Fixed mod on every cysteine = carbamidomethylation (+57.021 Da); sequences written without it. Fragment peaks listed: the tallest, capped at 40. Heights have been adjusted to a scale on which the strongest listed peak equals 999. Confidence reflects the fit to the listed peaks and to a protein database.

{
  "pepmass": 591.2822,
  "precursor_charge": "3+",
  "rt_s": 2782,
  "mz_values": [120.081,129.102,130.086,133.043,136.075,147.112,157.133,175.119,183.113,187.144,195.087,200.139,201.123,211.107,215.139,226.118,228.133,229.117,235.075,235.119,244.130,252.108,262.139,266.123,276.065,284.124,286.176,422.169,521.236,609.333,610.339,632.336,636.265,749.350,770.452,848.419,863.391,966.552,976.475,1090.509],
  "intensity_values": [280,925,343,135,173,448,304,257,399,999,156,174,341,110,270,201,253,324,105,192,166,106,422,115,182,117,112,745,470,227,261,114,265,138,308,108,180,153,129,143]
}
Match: IN(+0.98)STAGHNLNLDVCDK
P(correct): 60%
Alternatives: INSTAGHN(+0.98)LNLDVCDK (prob. 15%)
The fragments leave the site open.
Peak labels for the first candidate:
m/z 129.102: y(1)-H2O
m/z 422.169: y(3)
m/z 521.236: y(4)
m/z 147.112: y(1)
m/z 262.139: y(2)
m/z 130.086: y(1)-NH3
m/z 201.123: a(2)
m/z 229.117: b(2)
m/z 636.265: y(5)
m/z 863.391: y(7)
m/z 244.130: y(2)-H2O
m/z 1090.509: y(9)
m/z 749.350: y(6)
m/z 133.043: imm(C(cam))
m/z 976.475: y(8)
m/z 266.123: internal AGH
m/z 211.107: b(2)-H2O

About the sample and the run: Species in the dataset: Candida albicans and Proteus mirabilis HI4320. Sample conditions: strain: HI4320; medium: KBM cell culture medium; treatment: none (unconditioned medium); time: 5 h. Proteins were subjected to digestion with trypsin. Spectrometer: Q Exactive HF.